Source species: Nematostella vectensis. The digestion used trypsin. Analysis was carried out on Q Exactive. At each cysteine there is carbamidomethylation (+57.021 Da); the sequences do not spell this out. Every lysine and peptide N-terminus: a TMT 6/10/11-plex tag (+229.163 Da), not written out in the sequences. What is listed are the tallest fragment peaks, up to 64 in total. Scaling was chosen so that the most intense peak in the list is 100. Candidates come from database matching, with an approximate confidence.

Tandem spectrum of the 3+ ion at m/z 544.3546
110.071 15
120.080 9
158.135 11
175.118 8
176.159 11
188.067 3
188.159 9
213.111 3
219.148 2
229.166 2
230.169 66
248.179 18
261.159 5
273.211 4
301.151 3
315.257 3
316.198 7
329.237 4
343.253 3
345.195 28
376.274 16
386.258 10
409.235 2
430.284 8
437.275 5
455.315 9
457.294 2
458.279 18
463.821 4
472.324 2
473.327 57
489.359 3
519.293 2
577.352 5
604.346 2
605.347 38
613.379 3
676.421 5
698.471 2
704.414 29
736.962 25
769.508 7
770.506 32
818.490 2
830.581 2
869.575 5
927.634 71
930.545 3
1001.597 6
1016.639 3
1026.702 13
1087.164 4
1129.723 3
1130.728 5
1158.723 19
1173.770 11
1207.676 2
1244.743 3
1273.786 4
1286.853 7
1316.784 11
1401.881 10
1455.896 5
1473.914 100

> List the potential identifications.
DIFVPKPK, 99%

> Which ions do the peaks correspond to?
| m/z | ion |
|---|---|
| 376.274 | y1 |
| 473.327 | y2 |
| 830.581 | y3 |
| 927.634 | y4 |
| 1026.702 | y5 |
| 1173.770 | y6 |
| 1286.853 | y7 |
| 345.195 | b1 |
| 458.279 | b2 |
| 605.347 | b3 |
| 704.414 | b4 |
| 1158.723 | b6 |
| 455.315 | y2-H2O |
| 430.284 | a2 |
| 577.352 | a3 |
| 676.421 | a4 |
| 1130.728 | a6 |
| 261.159 | int(IF) |
| 120.080 | imm F |
| 230.169 | tag ion |

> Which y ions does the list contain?
y1, y2, y3, y4, y5, y6 and y7.

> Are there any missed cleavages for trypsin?
None.

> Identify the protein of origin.
FK506-binding protein 15-like domain-containing protein (NEMVEDRAFT_v1g245849, A7SKD8), residues 655 to 662.

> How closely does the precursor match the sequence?
The mass error is -0.4 ppm, as the calculated m/z is 544.3548.